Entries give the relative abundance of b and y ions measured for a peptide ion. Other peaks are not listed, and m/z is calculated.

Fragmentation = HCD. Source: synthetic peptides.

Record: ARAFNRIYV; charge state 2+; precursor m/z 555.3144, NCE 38
  m=118.086 i=13 "y1"
  m=228.146 i=26 "b2"
  m=281.150 i=45 "y2"
  m=299.183 i=10 "b3"
  m=358.701 i=90 "b6++"
  m=394.234 i=6 "y3"
  m=415.243 i=10 "b7++"
  m=446.251 i=26 "b4"
  m=496.775 i=13 "b8++"
  m=519.796 i=6 "y8++"
  m=550.335 i=6 "y4"
  m=560.294 i=26 "b5"
  m=664.378 i=19 "y5"
  m=811.446 i=39 "y6"
  m=882.483 i=100 "y7"

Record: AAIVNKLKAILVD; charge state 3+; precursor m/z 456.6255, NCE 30
  m=134.045 i=100 "y1"
  m=143.081 i=27 "b2"
  m=233.113 i=22 "y2"
  m=256.166 i=58 "b3"
  m=346.197 i=1 "y3"
  m=355.234 i=10 "b4"
  m=419.779 i=2 "b8++"
  m=455.298 i=14 "b9++"
  m=469.277 i=3 "b5"
  m=507.321 i=2 "y9++"
  m=511.840 i=10 "b10++"
  m=556.856 i=4 "y10++"
  m=568.382 i=8 "b11++"
  m=597.372 i=3 "b6"
  m=613.398 i=3 "y11++"
  m=648.916 i=1 "y12++"
  m=710.456 i=7 "b7"
  m=771.497 i=2 "y7"
  m=838.551 i=3 "b8"
  m=909.588 i=3 "b9"
  m=1013.635 i=2 "y9"
  m=1022.672 i=4 "b10"

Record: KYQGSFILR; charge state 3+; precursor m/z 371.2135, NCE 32
  m=175.119 i=86 "y1"
  m=288.203 i=100 "y2"
  m=292.166 i=10 "b2"
  m=401.287 i=84 "y3"
  m=420.224 i=5 "b3"
  m=477.246 i=7 "b4"
  m=548.355 i=33 "y4"
  m=564.278 i=8 "b5"
  m=635.388 i=4 "y5"
  m=711.346 i=5 "b6"

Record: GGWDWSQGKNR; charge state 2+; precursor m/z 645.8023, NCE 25
  m=175.119 i=13 "y1"
  m=289.162 i=22 "y2"
  m=301.130 i=23 "b3"
  m=345.188 i=2 "y6++"
  m=416.156 i=54 "b4"
  m=417.257 i=7 "y3"
  m=438.228 i=59 "y7++"
  m=474.278 i=43 "y4"
  m=495.741 i=52 "y8++"
  m=588.781 i=50 "y9++"
  m=602.236 i=22 "b5"
  m=602.337 i=33 "y5"
  m=617.292 i=15 "y10++"
  m=689.268 i=8 "b6"
  m=689.369 i=100 "y6"
  m=817.326 i=6 "b7"
  m=874.348 i=2 "b8"
  m=875.448 i=60 "y7"
  m=990.475 i=36 "y8"
  m=1002.443 i=4 "b9"
  m=1116.486 i=5 "b10"
  m=1176.554 i=2 "y9"

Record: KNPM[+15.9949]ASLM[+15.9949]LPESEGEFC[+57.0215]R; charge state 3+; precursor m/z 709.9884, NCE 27
  m=175.119 i=6 "y1"
  m=335.150 i=5 "y2"
  m=379.697 i=7 "b7++"
  m=453.215 i=39 "b8++"
  m=482.218 i=11 "y3"
  m=487.233 i=3 "b4"
  m=509.757 i=8 "b9++"
  m=555.730 i=100 "y9++"
  m=558.270 i=10 "b5"
  m=611.261 i=7 "y4"
  m=612.272 i=13 "y10++"
  m=645.302 i=6 "b6"
  m=668.282 i=37 "y5"
  m=758.387 i=28 "b7"
  m=797.325 i=15 "y6"
  m=884.357 i=38 "y7"
  m=905.422 i=42 "b8"
  m=1013.399 i=19 "y8"
  m=1018.506 i=40 "b9"
  m=1110.452 i=79 "y9"

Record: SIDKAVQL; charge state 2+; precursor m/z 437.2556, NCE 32
  m=132.102 i=100 "y1"
  m=201.123 i=75 "b2"
  m=258.145 i=6 "b5++"
  m=260.160 i=23 "y2"
  m=316.150 i=10 "b3"
  m=359.229 i=10 "y3"
  m=444.245 i=23 "b4"
  m=515.282 i=97 "b5"
  m=558.361 i=12 "y5"
  m=614.351 i=81 "b6"
  m=673.388 i=99 "y6"
  m=742.409 i=17 "b7"

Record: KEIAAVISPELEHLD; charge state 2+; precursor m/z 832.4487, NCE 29
  m=247.129 i=7 "y2"
  m=258.145 i=27 "b2"
  m=371.229 i=53 "b3"
  m=384.188 i=90 "y3"
  m=442.266 i=40 "b4"
  m=513.230 i=20 "y4"
  m=513.303 i=57 "b5"
  m=612.372 i=87 "b6"
  m=709.388 i=83 "b13++"
  m=725.456 i=63 "b7"
  m=755.357 i=3 "y6"
  m=765.930 i=37 "b14++"
  m=812.488 i=37 "b8"
  m=852.410 i=97 "y7"
  m=939.442 i=100 "y8"
  m=1038.583 i=10 "b10"
  m=1052.526 i=87 "y9"
  m=1151.594 i=57 "y10"
  m=1222.631 i=40 "y11"
  m=1280.710 i=37 "b12"
  m=1293.668 i=33 "y12"
  m=1406.753 i=17 "y13"
  m=1535.795 i=7 "y14"

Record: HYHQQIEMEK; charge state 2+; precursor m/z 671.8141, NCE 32
  m=147.113 i=30 "y1"
  m=276.155 i=17 "y2"
  m=301.130 i=100 "b2"
  m=347.656 i=14 "b5++"
  m=404.198 i=8 "b6++"
  m=407.196 i=25 "y3"
  m=468.720 i=50 "b7++"
  m=521.753 i=20 "y8++"
  m=536.238 i=7 "y4"
  m=603.285 i=28 "y9++"
  m=649.323 i=7 "y5"
  m=694.306 i=11 "b5"
  m=777.381 i=7 "y6"
  m=807.390 i=11 "b6"
  m=905.440 i=9 "y7"
  m=936.432 i=20 "b7"
  m=1042.499 i=71 "y8"
  m=1067.473 i=11 "b8"
  m=1196.515 i=10 "b9"
  m=1205.562 i=15 "y9"

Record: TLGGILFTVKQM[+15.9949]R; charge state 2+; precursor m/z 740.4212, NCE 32
  m=175.119 i=12 "y1"
  m=215.139 i=38 "b2"
  m=272.160 i=11 "b3"
  m=322.154 i=5 "y2"
  m=329.182 i=61 "b4"
  m=389.716 i=4 "y6++"
  m=442.266 i=42 "b5"
  m=450.213 i=19 "y3"
  m=463.250 i=15 "y7++"
  m=519.792 i=33 "y8++"
  m=555.350 i=9 "b6"
  m=576.334 i=10 "y9++"
  m=578.308 i=35 "y4"
  m=604.845 i=16 "y10++"
  m=633.355 i=76 "y11++"
  m=677.376 i=22 "y5"
  m=689.897 i=15 "y12++"
  m=702.419 i=3 "b7"
  m=778.424 i=72 "y6"
  m=803.466 i=2 "b8"
  m=925.492 i=100 "y7"
  m=1038.576 i=99 "y8"
  m=1151.661 i=7 "y9"
  m=1158.688 i=3 "b11"
  m=1208.682 i=8 "y10"
  m=1265.703 i=49 "y11"

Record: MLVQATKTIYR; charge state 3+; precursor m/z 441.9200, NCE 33
  m=175.119 i=17 "y1"
  m=245.132 i=22 "b2"
  m=338.182 i=16 "y2"
  m=340.708 i=5 "y5++"
  m=344.200 i=3 "b3"
  m=391.232 i=5 "y6++"
  m=426.751 i=15 "y7++"
  m=451.266 i=17 "y3"
  m=490.780 i=28 "y8++"
  m=540.314 i=48 "y9++"
  m=552.314 i=64 "y4"
  m=596.856 i=23 "y10++"
  m=680.409 i=28 "y5"
  m=781.457 i=52 "y6"
  m=852.494 i=100 "y7"
  m=980.552 i=41 "y8"
  m=1079.621 i=1 "y9"

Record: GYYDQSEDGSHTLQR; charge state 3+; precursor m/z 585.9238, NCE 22
  m=221.092 i=14 "b2"
  m=384.155 i=6 "b3"
  m=399.714 i=3 "y7++"
  m=457.228 i=3 "y8++"
  m=499.182 i=3 "b4"
  m=517.309 i=1 "y4"
  m=521.749 i=4 "y9++"
  m=565.265 i=24 "y10++"
  m=629.295 i=17 "y11++"
  m=686.808 i=62 "y12++"
  m=768.340 i=100 "y13++"
  m=798.422 i=2 "y7"
  m=913.449 i=1 "y8"
  m=1129.523 i=1 "y10"

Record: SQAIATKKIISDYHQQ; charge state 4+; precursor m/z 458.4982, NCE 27
  m=147.076 i=41 "y1"
  m=216.098 i=85 "b2"
  m=275.135 i=15 "y2"
  m=287.135 i=22 "b3"
  m=288.132 i=4 "y4++"
  m=345.646 i=2 "y5++"
  m=352.225 i=2 "b10+++"
  m=389.162 i=5 "y6++"
  m=400.219 i=6 "b4"
  m=412.194 i=13 "y3"
  m=419.578 i=2 "b12+++"
  m=454.245 i=68 "y11+++"
  m=477.925 i=18 "y12+++"
  m=515.619 i=15 "y13+++"
  m=519.619 i=5 "b14+++"
  m=527.835 i=1 "b10++"
  m=539.298 i=100 "y14+++"
  m=562.305 i=6 "b15+++"
  m=566.293 i=5 "y9++"
  m=575.257 i=23 "y4"
  m=581.984 i=8 "y15+++"
  m=628.864 i=2 "b12++"
  m=630.341 i=6 "y10++"
  m=680.865 i=11 "y11++"
  m=690.284 i=15 "y5"
  m=700.399 i=1 "b7"
  m=710.396 i=2 "b13++"
  m=716.383 i=48 "y12++"
  m=772.925 i=4 "y13++"
  m=777.316 i=30 "y6"
  m=778.925 i=4 "b14++"
  m=890.400 i=8 "y7"
  m=1003.484 i=4 "y8"
  m=1131.579 i=2 "y9"